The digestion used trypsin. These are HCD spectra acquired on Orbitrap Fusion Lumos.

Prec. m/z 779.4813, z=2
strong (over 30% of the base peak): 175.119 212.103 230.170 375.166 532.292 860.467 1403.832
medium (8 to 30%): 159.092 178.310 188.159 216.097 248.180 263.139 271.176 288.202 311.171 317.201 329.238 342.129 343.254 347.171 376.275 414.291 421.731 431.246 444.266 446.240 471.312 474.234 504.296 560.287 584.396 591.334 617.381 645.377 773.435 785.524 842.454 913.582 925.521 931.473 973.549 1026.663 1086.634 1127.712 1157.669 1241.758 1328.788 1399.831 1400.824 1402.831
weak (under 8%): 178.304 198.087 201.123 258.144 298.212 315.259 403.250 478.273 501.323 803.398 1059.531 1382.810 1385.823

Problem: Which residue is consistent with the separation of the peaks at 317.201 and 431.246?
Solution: Taking the difference yields 114.045, in agreement with asparagine (N), residue mass 114.043.

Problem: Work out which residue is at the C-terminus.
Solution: Residue: arginine (R).

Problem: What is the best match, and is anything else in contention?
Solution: (tmt)-SNTIQSIIAIIR [99%]

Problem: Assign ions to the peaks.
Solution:
175.119  y1
288.202  y2
785.524  y7
913.582  y8
1026.663  y9
1127.712  y10
1241.758  y11
317.201  b1
431.246  b2
532.292  b3
645.377  b4
773.435  b5
860.467  b6
973.549  b7
1086.634  b8
1157.669  b9
271.176  y2-NH3
842.454  b6-H2O
403.250  a2
504.296  a3
617.381  a4
298.212  IIA internal
230.170  intact tag

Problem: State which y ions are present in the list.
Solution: y1, y2, y7, y8, y9, y10 and y11.